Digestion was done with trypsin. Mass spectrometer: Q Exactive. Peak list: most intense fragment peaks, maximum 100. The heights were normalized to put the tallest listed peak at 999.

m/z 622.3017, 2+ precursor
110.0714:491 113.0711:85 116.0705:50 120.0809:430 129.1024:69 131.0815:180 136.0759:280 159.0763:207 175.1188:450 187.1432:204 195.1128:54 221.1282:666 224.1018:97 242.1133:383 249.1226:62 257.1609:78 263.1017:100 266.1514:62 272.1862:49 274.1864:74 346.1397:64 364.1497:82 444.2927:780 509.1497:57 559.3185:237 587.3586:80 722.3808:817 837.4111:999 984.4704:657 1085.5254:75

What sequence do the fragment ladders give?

The 2+ precursor ion, m/z 622.3017, has neutral mass 1242.589 Da.

The y-ion series, read from the C-terminus, with a start of 19.018 (water plus a proton):
y1 175.1188: +156.1010 = R
y2 274.1864: +99.0676 = V
y4 444.2927: +170.1063 = a gap, perhaps A + V, or G + L/I
y5 559.3185: +115.0258 = maybe D
y6 722.3808: +163.0623 = Y
y7 837.4111: +115.0303 = D
y8 984.4704: +147.0593 = F
y9 1085.5254: +101.0550 = T
Gap from the last y ion to MH+: 158.07 = a gap, perhaps A + S, or G + T

These steps get as far as {158.07}TFDY{115.0258}{170.1063}VR, leaving the gaps open.

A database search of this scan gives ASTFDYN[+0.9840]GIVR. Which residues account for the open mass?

158.07 = AS (calculated 158.069)
115.0258 = N[+0.9840] (calculated 115.027)
170.1063 = GI (calculated 170.106)
Total: 1242.588 Da calculated, 1242.589 Da from the precursor.

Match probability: 99%
Ions assigned: y7 = 837.4111 | y6 = 722.3808 | y4 = 444.2927 | internal TF-CO = 221.1282 | y8 = 984.4704 | y1 = 175.1188 | imm(F) = 120.0809 | b3-H2O = 242.1133 | imm(Y) = 136.0759 | y5 = 559.3185 | b2 = 159.0763 | a2 = 131.0815 | internal FD = 263.1017 | internal TFD = 364.1497 | y2-NH3 = 257.1609 | y9 = 1085.5254 | y2 = 274.1864 | internal TFD-H2O = 346.1397 | internal TF = 249.1226